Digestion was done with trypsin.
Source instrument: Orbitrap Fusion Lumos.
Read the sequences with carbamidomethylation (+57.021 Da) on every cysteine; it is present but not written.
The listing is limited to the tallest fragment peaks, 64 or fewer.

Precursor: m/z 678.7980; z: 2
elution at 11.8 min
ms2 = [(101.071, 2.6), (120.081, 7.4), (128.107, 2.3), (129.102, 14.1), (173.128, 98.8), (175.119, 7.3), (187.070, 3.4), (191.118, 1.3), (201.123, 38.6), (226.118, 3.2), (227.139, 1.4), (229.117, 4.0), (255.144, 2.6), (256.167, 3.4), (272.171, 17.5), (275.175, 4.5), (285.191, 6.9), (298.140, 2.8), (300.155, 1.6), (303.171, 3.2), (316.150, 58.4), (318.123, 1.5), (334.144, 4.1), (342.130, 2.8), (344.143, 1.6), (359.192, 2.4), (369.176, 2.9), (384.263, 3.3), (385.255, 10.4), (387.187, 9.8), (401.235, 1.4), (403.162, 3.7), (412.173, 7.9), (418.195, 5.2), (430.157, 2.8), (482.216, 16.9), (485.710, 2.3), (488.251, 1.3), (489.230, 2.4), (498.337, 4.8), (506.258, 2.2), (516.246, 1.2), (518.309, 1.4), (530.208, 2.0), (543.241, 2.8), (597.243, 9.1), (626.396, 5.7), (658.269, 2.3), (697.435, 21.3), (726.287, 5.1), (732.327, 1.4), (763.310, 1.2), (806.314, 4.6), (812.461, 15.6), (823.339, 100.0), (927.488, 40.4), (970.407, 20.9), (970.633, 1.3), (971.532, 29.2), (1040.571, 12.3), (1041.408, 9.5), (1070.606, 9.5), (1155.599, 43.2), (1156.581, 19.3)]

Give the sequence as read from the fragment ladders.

Precursor: m/z 678.7980; charge: 2+; neutral mass: 1355.581 Da.

Reading the y ions from the C-terminus, with water plus a proton (19.018) as the start:
y1 175.119: +156.101 = R
y3 482.216: +307.097 = possibly C(+57.02) + F
y4 597.243: +115.027 = D
y5 726.287: +129.044 = E
y6 823.339: +97.052 = P
y7 970.407: +147.068 = F
The whole peptide (MH+) lies 386.18 above the last y ion, matching a gap (residues unknown)

b fragments, read from the N-terminus, starting with one proton (1.007):
b2 201.123: +200.116 = possibly L/I + S, or T + V
b3 316.150: +115.027 = D
b4 387.187: +71.037 = A

Result: [200.116]DAFPED[307.097]R, incomplete where a mass is shown.

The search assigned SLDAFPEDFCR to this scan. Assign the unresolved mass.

- SL: calculated 200.116, observed 200.116
- FC[+57.0215]: calculated 307.099, observed 307.097
The whole peptide comes to 1355.582 Da, against 1355.581 measured.

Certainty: 99%
Peaks accounted for: y6 at 823.34 | a2 at 173.13 | b3 at 316.15 | b2 at 201.12 | y7 at 970.41 | y3 at 482.22 | b4 at 387.19 | y4 at 597.24 | y6^2 at 412.17 | imm F at 120.08 | y1 at 175.12 | y5 at 726.29 | y6-NH3 at 806.31 | internal-LD at 229.12 | internal-DA at 187.07 | b4-H2O at 369.18 | b3-H2O at 298.14 | internal-PED at 342.13 | a4 at 359.19 | y7^2 at 485.71 | internal-LDA at 300.16 | y2-NH3 at 318.12 | b5-H2O at 516.25